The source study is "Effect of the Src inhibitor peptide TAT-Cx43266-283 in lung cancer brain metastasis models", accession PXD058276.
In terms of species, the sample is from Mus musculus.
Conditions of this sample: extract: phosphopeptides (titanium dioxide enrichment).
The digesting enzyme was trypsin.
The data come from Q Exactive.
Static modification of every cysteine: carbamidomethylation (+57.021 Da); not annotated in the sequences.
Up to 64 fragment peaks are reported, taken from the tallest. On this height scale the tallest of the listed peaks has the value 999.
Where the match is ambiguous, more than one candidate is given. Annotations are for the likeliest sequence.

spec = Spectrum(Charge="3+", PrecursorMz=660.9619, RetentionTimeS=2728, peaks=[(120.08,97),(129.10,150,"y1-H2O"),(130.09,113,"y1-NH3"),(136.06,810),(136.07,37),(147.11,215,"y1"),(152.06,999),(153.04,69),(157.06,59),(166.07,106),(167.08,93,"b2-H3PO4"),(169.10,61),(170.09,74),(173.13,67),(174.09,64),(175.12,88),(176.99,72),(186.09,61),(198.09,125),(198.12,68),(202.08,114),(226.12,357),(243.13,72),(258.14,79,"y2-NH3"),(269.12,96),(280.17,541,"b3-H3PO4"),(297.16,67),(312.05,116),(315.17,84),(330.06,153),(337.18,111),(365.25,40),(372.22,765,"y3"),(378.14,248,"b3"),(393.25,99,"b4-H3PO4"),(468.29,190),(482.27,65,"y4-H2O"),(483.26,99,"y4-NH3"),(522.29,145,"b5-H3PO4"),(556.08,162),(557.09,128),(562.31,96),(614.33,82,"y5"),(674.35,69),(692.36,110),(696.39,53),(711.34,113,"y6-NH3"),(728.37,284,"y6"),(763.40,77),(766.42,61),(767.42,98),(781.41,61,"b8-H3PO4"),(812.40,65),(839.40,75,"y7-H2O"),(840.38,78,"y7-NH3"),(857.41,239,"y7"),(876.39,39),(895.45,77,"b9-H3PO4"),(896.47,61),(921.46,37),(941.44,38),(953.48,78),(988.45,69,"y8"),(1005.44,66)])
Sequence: S(+79.97)PLIESTANMENNQPQK
Probability correct: 0.99
Competing matches: -
Modifications: phosphorylation on S1; Formula: C78H130N23O33PS; Calculated monoisotopic mass: 1979.8660 Da; Mass error: -1.1 ppm; Matched intensity: 40%; Bonds covered: 7 of 16; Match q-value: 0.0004; Source protein: Protein phosphatase 1 regulatory subunit 12A (Ppp1r12a, Q9DBR7); Precursor neutral mass: 1979.864 Da; Stretches of unproven order: S1-L3, I4-N9, N13-Q14, P15-Q16